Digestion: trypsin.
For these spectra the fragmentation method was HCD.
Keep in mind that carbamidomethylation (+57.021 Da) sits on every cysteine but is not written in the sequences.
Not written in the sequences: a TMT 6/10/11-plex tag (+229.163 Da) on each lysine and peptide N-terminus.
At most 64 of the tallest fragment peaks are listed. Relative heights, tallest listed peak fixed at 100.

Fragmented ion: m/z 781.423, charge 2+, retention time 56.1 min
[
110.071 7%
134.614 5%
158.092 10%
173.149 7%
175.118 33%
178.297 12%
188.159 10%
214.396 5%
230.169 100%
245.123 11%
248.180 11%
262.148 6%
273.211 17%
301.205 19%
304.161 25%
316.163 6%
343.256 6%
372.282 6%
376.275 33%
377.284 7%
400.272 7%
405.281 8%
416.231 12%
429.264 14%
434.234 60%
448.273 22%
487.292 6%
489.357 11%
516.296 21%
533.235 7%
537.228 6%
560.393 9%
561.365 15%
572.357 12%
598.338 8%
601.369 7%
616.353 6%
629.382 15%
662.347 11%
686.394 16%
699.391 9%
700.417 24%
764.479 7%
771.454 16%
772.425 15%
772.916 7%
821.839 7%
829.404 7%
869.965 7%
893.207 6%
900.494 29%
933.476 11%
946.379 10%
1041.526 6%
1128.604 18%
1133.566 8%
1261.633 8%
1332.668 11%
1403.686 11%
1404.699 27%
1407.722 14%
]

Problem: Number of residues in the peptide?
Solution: 13 amino acid residues.

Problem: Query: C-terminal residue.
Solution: The residue is arginine (R).

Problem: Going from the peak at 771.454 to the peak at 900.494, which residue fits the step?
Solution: A difference of 129.040 is observed; it matches glutamate (E), residue mass 129.043.

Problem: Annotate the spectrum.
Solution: 158.092 y1-NH3, 175.118 y1, 230.169 tag ion, 245.123 y2-NH3, 262.148 y2, 273.211 a1, 301.205 b1, 316.163 y3-NH3, 429.264 b2, 434.234 y4, 516.296 b3, 629.382 b4, 662.347 y6, 700.417 b5, 771.454 b6, 900.494 b7, 1128.604 b9, 1133.566 y11, 1261.633 y12

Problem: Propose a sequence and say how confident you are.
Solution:
1. AQSLAAEIDTASR - 0.99

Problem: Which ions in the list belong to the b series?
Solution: b1, b2, b3, b4, b5, b6, b7 and b9.

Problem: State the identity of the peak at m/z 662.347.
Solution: The identity of the m/z 662.347 peak is y6: the last 6 residues (IDTASR), charge 1+.

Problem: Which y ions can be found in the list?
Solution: y1, y2, y4, y6, y11 and y12.

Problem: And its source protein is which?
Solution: Rab11 family-interacting protein 4 (RAB11FIP4, Q86YS3, Homo sapiens), residues 585 to 597 (not unique: other genes encoding it, 1).